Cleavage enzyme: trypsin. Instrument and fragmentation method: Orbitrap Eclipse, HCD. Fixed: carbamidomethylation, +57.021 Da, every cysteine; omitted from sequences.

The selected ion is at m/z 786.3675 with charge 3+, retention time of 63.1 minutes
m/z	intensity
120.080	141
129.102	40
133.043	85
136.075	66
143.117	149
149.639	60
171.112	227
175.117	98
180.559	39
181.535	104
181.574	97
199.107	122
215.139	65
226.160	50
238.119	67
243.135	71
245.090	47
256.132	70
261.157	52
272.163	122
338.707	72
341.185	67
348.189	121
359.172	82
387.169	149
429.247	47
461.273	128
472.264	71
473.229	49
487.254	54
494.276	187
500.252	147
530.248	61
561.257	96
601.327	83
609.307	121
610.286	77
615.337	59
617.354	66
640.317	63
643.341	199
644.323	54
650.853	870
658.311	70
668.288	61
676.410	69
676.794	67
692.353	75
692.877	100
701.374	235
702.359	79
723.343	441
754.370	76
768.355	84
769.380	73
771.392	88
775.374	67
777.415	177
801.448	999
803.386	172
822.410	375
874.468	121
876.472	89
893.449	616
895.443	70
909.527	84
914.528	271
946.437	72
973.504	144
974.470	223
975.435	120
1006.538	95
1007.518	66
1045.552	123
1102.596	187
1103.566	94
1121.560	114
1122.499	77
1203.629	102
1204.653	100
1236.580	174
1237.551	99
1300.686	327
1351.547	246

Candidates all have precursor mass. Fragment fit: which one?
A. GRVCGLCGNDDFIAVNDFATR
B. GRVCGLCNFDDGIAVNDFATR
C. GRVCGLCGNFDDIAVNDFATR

Answer: C
How many b and y ions does each candidate match? 12 for A, 12 for B and 15 for C.

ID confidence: near certain
Interpreted peaks: 120.080 = F immonium, 133.043 = C(cam) immonium, 175.117 = y1, 473.229 = b4, 494.276 = y4, 530.248 = b5, 561.257 = b10 2+, 609.307 = y5, 610.286 = y11-NH3 2+, 615.337 = a6, 643.341 = b6, 723.343 = y6, 768.355 = b14 2+, 822.410 = y7, 893.449 = y8, 1006.538 = y9, 1103.566 = y10-H2O, 1121.560 = y10, 1236.580 = y11, 1351.547 = b12
Another precursor seems to contribute: GLTPTGMLPSGVLSGGK, charge 2, m/z 786.43; its peaks: 171.112 = b2, 261.157 = y3, 272.163 = b3, 348.189 = y4, 461.273 = y5, 801.448 = y9, 914.528 = y10, 1102.596 = y12